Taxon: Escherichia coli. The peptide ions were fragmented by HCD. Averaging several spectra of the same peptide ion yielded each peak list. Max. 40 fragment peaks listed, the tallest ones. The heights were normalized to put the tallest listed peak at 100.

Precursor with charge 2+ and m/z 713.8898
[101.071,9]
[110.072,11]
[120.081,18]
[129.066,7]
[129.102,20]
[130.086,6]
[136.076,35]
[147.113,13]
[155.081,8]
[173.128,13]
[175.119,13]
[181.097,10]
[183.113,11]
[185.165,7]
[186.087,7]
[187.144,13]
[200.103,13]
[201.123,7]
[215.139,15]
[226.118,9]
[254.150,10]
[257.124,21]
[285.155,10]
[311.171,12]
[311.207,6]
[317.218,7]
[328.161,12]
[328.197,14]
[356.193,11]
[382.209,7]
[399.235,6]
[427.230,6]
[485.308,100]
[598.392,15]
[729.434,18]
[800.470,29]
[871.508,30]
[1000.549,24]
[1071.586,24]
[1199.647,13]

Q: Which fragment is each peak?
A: 147.11 [y1 +K]; 317.22 [y3 +GL]; 485.31 [y5 +PA]; 598.39 [y6 +I]; 729.43 [y7 +M]; 800.47 [y8 +A]; 871.51 [y9 +A]; 1000.55 [y10 +E]; 1071.59 [y11 +A]; 1199.65 [y13 +GA]; 129.07 [b2 +GA]; 285.16 [b4 +VG]; 356.19 [b5 +A]; 427.23 [b6 +A]; 129.10 [y1-H2O]; 130.09 [y1-NH3]; 101.07 [a2]; 328.20 [a5]; 399.24 [a6]; 200.10 [int GAA]; 226.12 [int PAG]

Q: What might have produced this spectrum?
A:
  GAVGAAEAAMIPAGLK: 0.99

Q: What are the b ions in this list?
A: b2, b4, b5 and b6.

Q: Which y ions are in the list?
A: y1, y3, y5, y6, y7, y8, y9, y10, y11 and y13.

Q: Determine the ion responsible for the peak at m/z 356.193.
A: That's b5 at m/z 356.193, in other words the first 5 residues (GAVGA), charge 1+.